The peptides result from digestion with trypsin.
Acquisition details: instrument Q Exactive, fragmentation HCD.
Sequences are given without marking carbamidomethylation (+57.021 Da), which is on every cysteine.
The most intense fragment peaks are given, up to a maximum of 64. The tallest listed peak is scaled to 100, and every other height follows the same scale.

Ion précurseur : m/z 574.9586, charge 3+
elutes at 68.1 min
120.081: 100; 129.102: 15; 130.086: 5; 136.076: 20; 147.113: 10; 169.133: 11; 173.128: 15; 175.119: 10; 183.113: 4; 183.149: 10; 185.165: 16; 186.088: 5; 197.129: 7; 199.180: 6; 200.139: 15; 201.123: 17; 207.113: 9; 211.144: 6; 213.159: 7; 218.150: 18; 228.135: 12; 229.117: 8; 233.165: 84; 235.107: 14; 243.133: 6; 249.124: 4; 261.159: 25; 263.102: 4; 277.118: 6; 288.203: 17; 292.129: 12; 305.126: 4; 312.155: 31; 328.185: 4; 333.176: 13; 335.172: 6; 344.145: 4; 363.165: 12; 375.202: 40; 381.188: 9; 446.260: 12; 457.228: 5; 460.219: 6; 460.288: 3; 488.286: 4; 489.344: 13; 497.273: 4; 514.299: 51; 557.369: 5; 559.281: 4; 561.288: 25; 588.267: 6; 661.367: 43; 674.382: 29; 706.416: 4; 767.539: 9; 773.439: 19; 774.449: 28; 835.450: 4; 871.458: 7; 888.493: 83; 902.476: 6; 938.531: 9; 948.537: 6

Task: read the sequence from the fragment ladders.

Neutral mass 1721.854 Da (precursor m/z 574.9586, 3+).

Series: y; read from: C-terminus; start: water plus a proton (19.018):
y1 147.113: +128.095 = K
y2 218.150: +71.037 = A
y3 333.176: +115.026 = D
y4 446.260: +113.084 = L/I
y5 561.288: +115.028 = D
y7 773.439: +212.151 = perhaps L/I + V (order unknown)
y8 902.476: +129.037 = E
Difference between MH+ and the last y ion: 820.39 = a gap that this step does not resolve

b ladder (N-terminus first), start = proton (1.007):
b2 235.107: +234.100 = perhaps A + Y, or F + S, or H + P (order unknown)
b3 292.129: +57.022 = G
b4 363.165: +71.036 = A
b5 460.219: +97.054 = P
b6 559.281: +99.062 = V

From b 559.281, y 902.476 and the neutral mass: 262.11 = perhaps D + F (order unknown)

That gives <gap 234.100>GAPV<gap 262.11>E<gap 212.151>DLDAK; these steps do not settle the rest. Leu and Ile weigh the same, so both are written L.

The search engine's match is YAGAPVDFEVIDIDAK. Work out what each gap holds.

234.100 = YA (calculated 234.100)
262.11 = DF (calculated 262.095)
212.151 = VI (calculated 212.152)
Its calculated mass is 1721.851 Da, and the precursor gives 1721.854.

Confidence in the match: 99%
Assignments:
120.081: F immonium
312.155: internal PVD
561.288: y5
136.076: Y immonium
773.439: y7
218.150: y2
201.123: y2-17
129.102: y1-18
200.139: y2-18
235.107: b2
333.176: y3
446.260: y4
292.129: b3
363.165: b4
147.113: y1
207.113: a2
460.219: b5
335.172: a4
902.476: y8
588.267: internal PVDFE
130.086: y1-17
457.228: internal EVID
344.145: internal DID
328.185: internal VID
559.281: b6
Likely co-fragmented peptide: FINLFPEIR, charge 2, m/z 574.83; its peaks: y1 175.119, b2 261.159, y2 288.203, b3 375.202, b4 488.286, y4 514.299, y5 661.367, y6 774.449, y7 888.493